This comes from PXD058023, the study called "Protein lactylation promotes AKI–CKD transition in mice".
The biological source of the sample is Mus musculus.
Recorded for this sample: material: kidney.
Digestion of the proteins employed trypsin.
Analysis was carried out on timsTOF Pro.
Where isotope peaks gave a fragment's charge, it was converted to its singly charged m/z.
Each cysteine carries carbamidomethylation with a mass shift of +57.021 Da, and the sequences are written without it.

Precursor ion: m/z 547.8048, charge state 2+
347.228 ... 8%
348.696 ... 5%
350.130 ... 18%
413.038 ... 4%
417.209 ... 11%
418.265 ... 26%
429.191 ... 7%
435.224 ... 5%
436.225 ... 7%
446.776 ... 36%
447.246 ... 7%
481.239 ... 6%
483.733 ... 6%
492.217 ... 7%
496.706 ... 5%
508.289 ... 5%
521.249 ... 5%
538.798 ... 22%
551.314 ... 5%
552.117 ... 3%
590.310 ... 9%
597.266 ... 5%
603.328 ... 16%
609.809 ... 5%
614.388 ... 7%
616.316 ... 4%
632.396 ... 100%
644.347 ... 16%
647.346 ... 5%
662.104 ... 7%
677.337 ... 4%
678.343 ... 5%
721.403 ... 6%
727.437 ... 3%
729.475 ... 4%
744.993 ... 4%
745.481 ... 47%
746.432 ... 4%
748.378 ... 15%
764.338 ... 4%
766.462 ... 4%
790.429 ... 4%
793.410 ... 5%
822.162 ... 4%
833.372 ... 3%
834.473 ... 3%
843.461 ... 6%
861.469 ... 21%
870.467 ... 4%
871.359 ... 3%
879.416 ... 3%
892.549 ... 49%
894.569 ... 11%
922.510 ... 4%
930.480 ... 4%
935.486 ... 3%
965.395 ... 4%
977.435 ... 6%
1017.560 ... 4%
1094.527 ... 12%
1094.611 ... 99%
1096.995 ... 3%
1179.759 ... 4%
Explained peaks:
m/z 347.228: y3
m/z 418.265: y4
m/z 632.396: y5
m/z 745.481: y6
m/z 892.549: y7
m/z 446.776: y7^2
m/z 350.130: b3
m/z 748.378: b6
m/z 861.469: b7
m/z 614.388: y5-18
m/z 843.461: b7-18
m/z 930.480: b8-18
m/z 538.798: p-18^2
m/z 1094.611: p
Suggested sequence: SDFLK[hydroxyisobutyryl]ALSK, probability 90%
Formula: C50H83N11O16
Calculated monoisotopic mass: 1093.6019 Da
Cleavages seen: 6 of 8
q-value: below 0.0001
Protein: Glycolipid transfer protein (Gltp, Q9JL62)
Measured neutral mass: 1093.595 Da